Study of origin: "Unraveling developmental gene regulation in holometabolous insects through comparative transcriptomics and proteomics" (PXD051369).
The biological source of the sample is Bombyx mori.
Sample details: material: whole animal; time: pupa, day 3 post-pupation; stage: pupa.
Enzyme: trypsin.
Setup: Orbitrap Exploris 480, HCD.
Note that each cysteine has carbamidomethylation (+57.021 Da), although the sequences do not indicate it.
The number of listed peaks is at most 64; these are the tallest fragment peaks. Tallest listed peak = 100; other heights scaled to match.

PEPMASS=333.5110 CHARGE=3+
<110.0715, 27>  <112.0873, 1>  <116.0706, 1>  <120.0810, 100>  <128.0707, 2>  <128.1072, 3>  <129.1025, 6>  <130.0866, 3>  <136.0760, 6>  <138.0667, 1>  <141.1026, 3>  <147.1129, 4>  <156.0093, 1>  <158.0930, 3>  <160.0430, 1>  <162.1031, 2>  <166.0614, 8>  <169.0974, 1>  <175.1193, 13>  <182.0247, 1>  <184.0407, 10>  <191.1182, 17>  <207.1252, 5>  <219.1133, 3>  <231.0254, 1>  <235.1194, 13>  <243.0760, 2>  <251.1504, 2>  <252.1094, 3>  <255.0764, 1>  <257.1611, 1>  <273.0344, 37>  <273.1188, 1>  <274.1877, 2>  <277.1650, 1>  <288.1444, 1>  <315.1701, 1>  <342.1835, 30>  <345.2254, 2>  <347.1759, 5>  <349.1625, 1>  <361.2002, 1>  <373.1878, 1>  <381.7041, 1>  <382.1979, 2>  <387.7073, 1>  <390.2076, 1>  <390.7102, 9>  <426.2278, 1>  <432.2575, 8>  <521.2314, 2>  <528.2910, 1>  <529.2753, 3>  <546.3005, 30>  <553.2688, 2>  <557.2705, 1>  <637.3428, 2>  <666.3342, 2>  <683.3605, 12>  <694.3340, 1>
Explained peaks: 175.1193 y1, 274.1877 y2, 345.2254 y3, 432.2575 y4, 546.3005 y5, 683.3605 y6, 342.1835 y6²⁺, 390.7102 y7²⁺, 426.2278 y8²⁺, 219.1133 b2, 158.0930 y1-NH3, 257.1611 y2-NH3, 528.2910 y5-H2O, 529.2753 y5-NH3, 666.3342 y6-NH3, 381.7041 y7-H2O²⁺, 382.1979 y7-NH3²⁺, 191.1182 a2, 141.1026 AP-CO internal, 169.0974 AP internal, 207.1252 PH-CO internal, 235.1194 PH internal, 252.1094 HN internal, 273.1188 NSA internal, 349.1625 PHN internal, 110.0715 immonium H, 112.0873 immonium R-NH3, 120.0810 immonium F
What it could be: {"FAPHNSAVR": "99%"}
Formula: C44H67N15O12
Precursor mass error: +1.8 ppm
Share of listed intensity explained: 72%
Backbone bonds with an ion: 8 of 8
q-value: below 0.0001